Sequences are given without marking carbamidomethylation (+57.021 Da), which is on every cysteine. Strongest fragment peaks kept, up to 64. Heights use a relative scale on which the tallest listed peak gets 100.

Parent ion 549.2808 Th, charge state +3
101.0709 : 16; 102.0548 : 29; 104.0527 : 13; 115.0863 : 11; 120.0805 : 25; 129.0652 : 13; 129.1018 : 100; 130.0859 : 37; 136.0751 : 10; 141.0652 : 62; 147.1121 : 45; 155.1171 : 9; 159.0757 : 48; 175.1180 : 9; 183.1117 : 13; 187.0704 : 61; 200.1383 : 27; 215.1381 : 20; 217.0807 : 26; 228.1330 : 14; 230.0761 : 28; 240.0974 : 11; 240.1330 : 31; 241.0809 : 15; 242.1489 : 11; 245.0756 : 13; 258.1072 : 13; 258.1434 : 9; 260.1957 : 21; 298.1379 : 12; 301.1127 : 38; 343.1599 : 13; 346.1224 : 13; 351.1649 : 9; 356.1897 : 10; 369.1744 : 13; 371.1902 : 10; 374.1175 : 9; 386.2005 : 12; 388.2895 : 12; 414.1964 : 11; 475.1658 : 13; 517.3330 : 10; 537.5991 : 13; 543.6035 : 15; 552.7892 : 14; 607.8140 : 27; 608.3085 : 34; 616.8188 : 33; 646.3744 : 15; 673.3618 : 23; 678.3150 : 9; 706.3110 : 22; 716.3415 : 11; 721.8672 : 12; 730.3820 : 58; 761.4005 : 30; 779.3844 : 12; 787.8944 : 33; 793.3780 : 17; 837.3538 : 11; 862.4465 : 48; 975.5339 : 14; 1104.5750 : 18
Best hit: ADNLQEITDEEKIK 0.99
Modified residues: none; Calculated monoisotopic mass: 1644.8206 Da; Error: -0.0 ppm; Bonds covered: 13 of 13; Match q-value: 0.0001; Taxon: Brugia malayi; Observed mass: 1644.821 Da; Order not fixed by the main ion series: none
Interpreted peaks:
| m/z | ion |
|---|---|
| 101.0709 | imm Q |
| 102.0548 | imm E |
| 129.1018 | y1-H2O+ |
| 130.0859 | y1-NH3+ |
| 147.1121 | y1+ |
| 159.0757 | a2+ |
| 187.0704 | b2+ |
| 200.1383 | int NL-CO |
| 215.1381 | int IT |
| 217.0807 | int TD |
| 228.1330 | int NL |
| 230.0761 | int DN |
| 240.0974 | int QE-H2O |
| 240.1330 | int EK-H2O |
| 242.1489 | int LQ |
| 245.0756 | int DE |
| 258.1072 | int QE |
| 258.1434 | int EK |
| 260.1957 | y2+ |
| 301.1127 | b3+ |
| 343.1599 | int DNL |
| 346.1224 | int TDE |
| 356.1897 | int NLQ |
| 371.1902 | int LQE |
| 374.1175 | int DEE |
| 386.2005 | a4+ |
| 388.2895 | y3+ |
| 414.1964 | b4+ |
| 475.1658 | int TDEE |
| 517.3330 | y4+ |
| 543.6035 | parent-NH3+++ |
| 552.7892 | y9++ |
| 607.8140 | y10-H2O++ |
| 608.3085 | y10-NH3++ |
| 616.8188 | y10++ |
| 646.3744 | y5+ |
| 673.3618 | y11++ |
| 721.8672 | y12-NH3++ |
| 730.3820 | y12++ |
| 761.4005 | y6+ |
| 779.3844 | y13-NH3++ |
| 787.8944 | y13++ |
| 862.4465 | y7+ |
| 975.5339 | y8+ |
| 1104.5750 | y9+ |

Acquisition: The sample under study is from Brugia malayi. Conditions of this sample: material: whole worms; time: adult male; treatment: PNGase F deglycosylation in 18O water; extract: total tryptic peptides (no enrichment). Cleavage enzyme: trypsin. Data were collected on Q Exactive.